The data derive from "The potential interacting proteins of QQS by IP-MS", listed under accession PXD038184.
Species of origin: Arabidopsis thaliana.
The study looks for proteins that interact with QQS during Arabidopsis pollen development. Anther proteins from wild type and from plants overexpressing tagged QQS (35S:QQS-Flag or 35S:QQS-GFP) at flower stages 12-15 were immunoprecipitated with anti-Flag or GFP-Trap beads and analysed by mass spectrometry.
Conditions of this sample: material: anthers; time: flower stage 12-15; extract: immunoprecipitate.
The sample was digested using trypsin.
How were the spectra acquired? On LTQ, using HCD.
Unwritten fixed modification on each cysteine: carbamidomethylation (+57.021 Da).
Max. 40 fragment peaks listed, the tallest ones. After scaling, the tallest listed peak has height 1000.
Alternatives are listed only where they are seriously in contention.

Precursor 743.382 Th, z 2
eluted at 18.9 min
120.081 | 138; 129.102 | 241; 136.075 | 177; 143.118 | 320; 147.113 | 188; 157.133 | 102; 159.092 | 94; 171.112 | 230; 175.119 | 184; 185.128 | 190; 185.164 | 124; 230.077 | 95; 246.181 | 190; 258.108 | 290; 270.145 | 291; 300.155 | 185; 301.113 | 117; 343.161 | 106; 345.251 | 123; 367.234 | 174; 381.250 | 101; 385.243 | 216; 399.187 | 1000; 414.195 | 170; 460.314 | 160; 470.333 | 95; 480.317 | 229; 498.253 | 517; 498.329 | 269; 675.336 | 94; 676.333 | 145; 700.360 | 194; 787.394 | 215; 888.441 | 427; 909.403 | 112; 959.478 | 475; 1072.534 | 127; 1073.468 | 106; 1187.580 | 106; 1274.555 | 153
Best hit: LANDLATSPDELAR
Assignment confidence: 99%
Not ruled out: -
Chemical formula: C62H104N18O24
Monoisotopic mass: 1484.7471 Da
Matched intensity: 29%
Bonds covered: 8 of 13
Residues whose order the peaks leave open: L1-A2, P9-A13
Assigned peaks: a2 = 157.133 | y1 = 175.119 | b2 = 185.128 | internal DLA = 300.155 | internal AND = 301.113 | internal NDL = 343.161 | b4 = 414.195 | y6 = 700.360 | y7 = 787.394 | y8 = 888.441 | y9 = 959.478 | y11 = 1187.580